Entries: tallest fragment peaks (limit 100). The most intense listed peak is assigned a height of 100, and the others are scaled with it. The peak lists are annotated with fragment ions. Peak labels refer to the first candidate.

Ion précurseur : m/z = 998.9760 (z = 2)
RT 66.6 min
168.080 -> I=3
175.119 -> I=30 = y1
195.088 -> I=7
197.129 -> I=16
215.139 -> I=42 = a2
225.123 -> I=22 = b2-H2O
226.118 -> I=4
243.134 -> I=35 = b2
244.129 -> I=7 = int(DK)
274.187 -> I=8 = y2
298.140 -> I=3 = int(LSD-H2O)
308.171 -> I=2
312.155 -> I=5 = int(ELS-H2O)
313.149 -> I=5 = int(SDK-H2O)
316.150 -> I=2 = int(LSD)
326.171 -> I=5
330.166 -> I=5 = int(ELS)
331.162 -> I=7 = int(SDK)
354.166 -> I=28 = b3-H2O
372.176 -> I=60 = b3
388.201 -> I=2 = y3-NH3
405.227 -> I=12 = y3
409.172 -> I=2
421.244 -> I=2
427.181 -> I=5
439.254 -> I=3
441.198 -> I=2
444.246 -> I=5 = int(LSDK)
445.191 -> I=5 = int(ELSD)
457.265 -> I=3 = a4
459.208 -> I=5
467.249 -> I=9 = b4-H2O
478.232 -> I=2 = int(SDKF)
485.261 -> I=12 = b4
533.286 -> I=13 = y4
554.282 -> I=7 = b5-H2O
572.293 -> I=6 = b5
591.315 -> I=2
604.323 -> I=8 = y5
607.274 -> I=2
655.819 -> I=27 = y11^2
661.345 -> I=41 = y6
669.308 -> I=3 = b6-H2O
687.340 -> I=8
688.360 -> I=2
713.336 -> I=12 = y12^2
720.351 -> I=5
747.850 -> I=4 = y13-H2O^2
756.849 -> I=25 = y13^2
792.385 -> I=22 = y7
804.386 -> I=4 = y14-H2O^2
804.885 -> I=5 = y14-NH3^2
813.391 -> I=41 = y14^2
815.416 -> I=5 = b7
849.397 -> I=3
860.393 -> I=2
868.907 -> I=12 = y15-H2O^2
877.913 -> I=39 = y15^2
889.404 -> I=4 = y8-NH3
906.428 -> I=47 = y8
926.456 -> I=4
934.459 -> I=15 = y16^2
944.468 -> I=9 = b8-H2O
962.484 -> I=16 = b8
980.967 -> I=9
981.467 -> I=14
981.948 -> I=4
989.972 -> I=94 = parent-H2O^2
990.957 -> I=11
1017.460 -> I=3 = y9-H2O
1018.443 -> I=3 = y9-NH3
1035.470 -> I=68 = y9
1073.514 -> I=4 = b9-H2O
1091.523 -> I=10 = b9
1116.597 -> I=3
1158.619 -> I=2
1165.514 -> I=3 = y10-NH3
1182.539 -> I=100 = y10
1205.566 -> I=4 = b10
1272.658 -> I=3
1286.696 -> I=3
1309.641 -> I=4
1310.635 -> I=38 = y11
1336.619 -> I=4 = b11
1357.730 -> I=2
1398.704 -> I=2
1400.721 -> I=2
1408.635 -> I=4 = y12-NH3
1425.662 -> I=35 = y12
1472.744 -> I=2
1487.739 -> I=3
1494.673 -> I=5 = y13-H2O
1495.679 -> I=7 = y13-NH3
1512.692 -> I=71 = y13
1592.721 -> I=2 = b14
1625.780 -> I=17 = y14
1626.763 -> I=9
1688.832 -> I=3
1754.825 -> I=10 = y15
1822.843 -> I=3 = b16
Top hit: EIELSDKFENMGAQMVR
Probability correct: 0.99
Molecular formula: C84H137N23O29S2
Theoretical neutral mass: 1995.9394 Da
Precursor error: -1.0 ppm
Share of listed intensity explained: 88%
Cleavages seen: 16 of 16
Protein: Chaperonin GroEL (groEL1, A1B877)
Protein positions: 59-75
Organism: Paracoccus denitrificans
Observed mass: 1995.937 Da
Order not shown by the fragments: none

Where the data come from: The material is from Paracoccus denitrificans SD1. Recorded for this sample: material: cells. The proteins had been digested by trypsin. Precursors were fragmented using HCD; instrument: Orbitrap Exploris 480.